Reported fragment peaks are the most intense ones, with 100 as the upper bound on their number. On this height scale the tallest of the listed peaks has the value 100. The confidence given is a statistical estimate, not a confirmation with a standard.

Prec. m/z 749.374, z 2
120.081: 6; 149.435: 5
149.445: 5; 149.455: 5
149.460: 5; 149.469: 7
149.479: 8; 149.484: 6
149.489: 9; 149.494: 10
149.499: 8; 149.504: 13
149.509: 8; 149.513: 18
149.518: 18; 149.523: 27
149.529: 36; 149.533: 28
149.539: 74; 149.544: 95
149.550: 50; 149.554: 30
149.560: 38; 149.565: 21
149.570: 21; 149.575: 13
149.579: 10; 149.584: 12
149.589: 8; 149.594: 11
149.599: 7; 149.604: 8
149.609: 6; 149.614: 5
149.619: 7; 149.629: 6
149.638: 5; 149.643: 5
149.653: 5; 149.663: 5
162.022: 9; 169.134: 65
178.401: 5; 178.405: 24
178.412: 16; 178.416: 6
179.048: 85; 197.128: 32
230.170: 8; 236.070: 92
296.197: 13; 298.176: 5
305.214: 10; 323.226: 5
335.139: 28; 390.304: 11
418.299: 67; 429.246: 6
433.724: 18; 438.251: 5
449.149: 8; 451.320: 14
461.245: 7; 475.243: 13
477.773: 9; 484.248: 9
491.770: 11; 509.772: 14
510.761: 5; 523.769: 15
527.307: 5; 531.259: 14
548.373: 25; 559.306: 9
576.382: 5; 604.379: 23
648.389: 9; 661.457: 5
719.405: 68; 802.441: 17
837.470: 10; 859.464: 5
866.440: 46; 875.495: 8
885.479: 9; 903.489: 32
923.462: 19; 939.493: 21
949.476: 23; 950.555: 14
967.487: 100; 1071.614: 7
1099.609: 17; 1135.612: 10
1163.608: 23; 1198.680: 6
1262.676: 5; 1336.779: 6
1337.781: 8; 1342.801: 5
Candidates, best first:
1. [TMTpro]-IWDM[Oxidation]TPVVGC[Carbamidomethyl], high
Modified residues: a TMTpro tag on the N-terminus, oxidation on M4 and carbamidomethylation on C10
Formula: C60[13C]7H105N13[15N]2O19S2
Share of listed intensity explained: 40%
From protein: WD repeat and FYVE domain-containing protein 1 (WDFY1, Q8IWB7)
Organism: Homo sapiens
Neutral mass: 1496.733 Da
Order taken from the database: P6-V7
Matched peaks: 179.048: y1, 236.070: y2, 296.197: int PVV, 298.176: int TPV, 305.214: tag ion, 335.139: y3, 390.304: a1, 418.299: b1, 449.149: int WDM[Oxidation], 531.259: y5, 576.382: a2, 604.379: b2, 719.405: b3, 802.441: b4-CH4SO, 866.440: b4, 903.489: b5-CH4SO, 939.493: a5, 949.476: b5-H2O, 967.487: b5, 1099.609: b7-CH4SO, 1135.612: a7, 1163.608: b7, 1198.680: b8-CH4SO, 1262.676: b8

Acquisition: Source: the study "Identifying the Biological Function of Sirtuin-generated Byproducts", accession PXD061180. Sample origin: Homo sapiens. The sample: strain: HCT116; material: cell lysate; extract: soluble fraction after 48-58 °C heat gradient; multiplexed treatments: water control, O-acetyl-ADP-ribose, ADP-ribose, nicotinamide, NAD, AMP (1 mM each). Protein digestion was performed with trypsin. Which instrument and fragmentation? Orbitrap Fusion Lumos and HCD.